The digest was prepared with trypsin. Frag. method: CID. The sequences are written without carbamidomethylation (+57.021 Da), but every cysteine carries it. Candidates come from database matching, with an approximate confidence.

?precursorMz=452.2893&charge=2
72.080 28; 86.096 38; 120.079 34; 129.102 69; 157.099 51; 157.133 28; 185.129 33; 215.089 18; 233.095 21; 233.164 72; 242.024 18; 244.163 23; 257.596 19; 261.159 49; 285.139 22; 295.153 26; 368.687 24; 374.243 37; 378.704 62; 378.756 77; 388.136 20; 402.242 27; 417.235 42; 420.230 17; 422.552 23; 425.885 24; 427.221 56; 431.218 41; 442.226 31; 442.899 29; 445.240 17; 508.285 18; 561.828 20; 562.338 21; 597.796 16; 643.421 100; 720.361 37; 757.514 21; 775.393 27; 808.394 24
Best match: FLLINRK
Confidence: 60%
Other possibilities: none in contention
Fragment annotation: 86.10 imm L/I | 120.08 imm F | 129.10 y1-H2O | 233.16 a2 | 261.16 b2 | 374.24 b3 | 378.76 y6(2+) | 643.42 y5